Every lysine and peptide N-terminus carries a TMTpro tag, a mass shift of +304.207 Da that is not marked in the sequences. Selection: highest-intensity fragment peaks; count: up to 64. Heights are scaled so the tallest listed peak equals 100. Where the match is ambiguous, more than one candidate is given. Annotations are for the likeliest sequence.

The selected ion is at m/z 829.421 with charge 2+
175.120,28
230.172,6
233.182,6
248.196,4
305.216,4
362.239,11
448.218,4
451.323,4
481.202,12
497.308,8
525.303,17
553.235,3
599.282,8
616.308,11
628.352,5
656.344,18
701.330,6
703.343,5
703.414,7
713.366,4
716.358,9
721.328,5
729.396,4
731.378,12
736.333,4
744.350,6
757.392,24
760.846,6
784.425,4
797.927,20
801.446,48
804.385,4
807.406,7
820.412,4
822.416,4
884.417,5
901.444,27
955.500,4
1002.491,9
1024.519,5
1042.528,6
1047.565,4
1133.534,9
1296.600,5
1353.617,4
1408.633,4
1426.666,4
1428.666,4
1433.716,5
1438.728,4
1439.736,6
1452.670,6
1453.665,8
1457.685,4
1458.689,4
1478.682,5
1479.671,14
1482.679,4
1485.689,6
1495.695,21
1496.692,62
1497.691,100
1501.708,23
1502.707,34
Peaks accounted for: 175.12 y1, 448.22 y4, 616.31 y6, 703.34 y7, 804.39 y8, 901.44 y9, 1002.49 y10, 1133.53 y11, 1296.60 y12, 362.24 b1, 525.30 b2, 656.34 b3, 757.39 b4, 955.50 b6, 1042.53 b7, 599.28 y6-NH3, 884.42 y9-NH3, 1024.52 b7-H2O, 497.31 a2, 628.35 a3, 729.40 a4, 820.41 prec-H2O²⁺, 305.22 tag ion
What it could be:
1. GYMTPTSPAGSER [99%]
Chemical formula: C64[13C]7H113N17[15N]2O24S
Calculated mass: 1656.8102 Da
Protein: Protein bassoon (Bsn, O88737)
Protein positions: 1401-1413
Observed mass: 1656.827 Da
Residues the ladder does not order: P8-A9, G10-E12

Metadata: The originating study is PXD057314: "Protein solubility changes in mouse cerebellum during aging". Species sampled: Mus musculus. The study examines how protein solubility in mouse cerebellum changes with age, profiling soluble and insoluble (insolubilome) tissue fractions. Samples were pooled in one 18-plex TMT set, and each run is one basic pH reverse phase fraction of that pooled mix. The sample: run type: fraction series; material: cerebellum; fraction: 64. Enzyme used for proteolysis: trypsin. Instrument: Orbitrap Exploris 480 (fragmentation by HCD).